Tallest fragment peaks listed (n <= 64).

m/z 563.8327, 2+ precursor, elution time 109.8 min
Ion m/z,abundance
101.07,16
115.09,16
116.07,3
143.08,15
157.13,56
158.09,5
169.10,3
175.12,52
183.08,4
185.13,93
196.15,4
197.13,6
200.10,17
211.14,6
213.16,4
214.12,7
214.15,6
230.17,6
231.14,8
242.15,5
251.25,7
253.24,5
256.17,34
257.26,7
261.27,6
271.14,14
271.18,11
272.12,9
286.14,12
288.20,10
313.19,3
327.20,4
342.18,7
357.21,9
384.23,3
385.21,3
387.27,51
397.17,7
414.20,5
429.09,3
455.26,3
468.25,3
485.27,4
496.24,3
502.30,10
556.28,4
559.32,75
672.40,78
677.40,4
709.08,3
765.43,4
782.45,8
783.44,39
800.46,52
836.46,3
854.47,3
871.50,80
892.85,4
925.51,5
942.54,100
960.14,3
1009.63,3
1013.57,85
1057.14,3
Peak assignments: 175.12 = y(1) +R; 288.20 = y(2) +L; 387.27 = y(3) +V; 502.30 = y(4) +D; 559.32 = y(5) +G; 672.40 = y(6) +L; 800.46 = y(7) +Q; 871.50 = y(8) +A; 942.54 = y(9) +A; 1013.57 = y(10) +A; 185.13 = b(2) +IA; 256.17 = b(3) +A; 327.20 = b(4) +A; 455.26 = b(5) +Q; 158.09 = y(1)-NH3; 271.18 = y(2)-NH3; 485.27 = y(4)-NH3; 782.45 = y(7)-H2O; 783.44 = y(7)-NH3; 854.47 = y(8)-NH3; 925.51 = y(9)-NH3; 157.13 = a(2); 115.09 = AA-CO internal; 143.08 = AA internal; 200.10 = AQ internal; 213.16 = VL internal; 214.12 = AAA internal; 214.15 = QL-CO internal; 242.15 = QL internal; 271.14 = AAQ internal; 272.12 = GDV internal; 286.14 = LGD internal; 313.19 = AQL internal; 342.18 = AAAQ internal; 384.23 = AAQL internal; 385.21 = LGDV internal; 414.20 = QLGD internal; 101.07 = Imm-Q
Suggested sequence: IAAAQLGDVLR, 99%
Modified residues: none | Molecular formula: C49H87N15O15 | Intensity explained: 89% | Backbone bonds with an ion: 10 of 10 | Organism: Mytilus galloprovincialis | Neutral mass: 1125.651 Da | Stretches of unproven order: none

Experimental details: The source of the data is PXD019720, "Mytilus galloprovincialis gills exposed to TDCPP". Sample: Mytilus galloprovincialis. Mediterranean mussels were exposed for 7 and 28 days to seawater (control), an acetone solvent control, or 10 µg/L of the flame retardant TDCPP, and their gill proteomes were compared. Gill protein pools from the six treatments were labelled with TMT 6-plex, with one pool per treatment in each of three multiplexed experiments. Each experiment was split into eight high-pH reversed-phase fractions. Sample conditions: run type: fraction series; material: gills; mixed conditions: control, solvent control (acetone) and TDCPP 10 µg/L at 7 and 28 days; extract: high pH reversed-phase peptide fraction; fraction: fraction 1. Protease for the digest: trypsin. Measurements were performed with LTQ Orbitrap Elite as the instrument.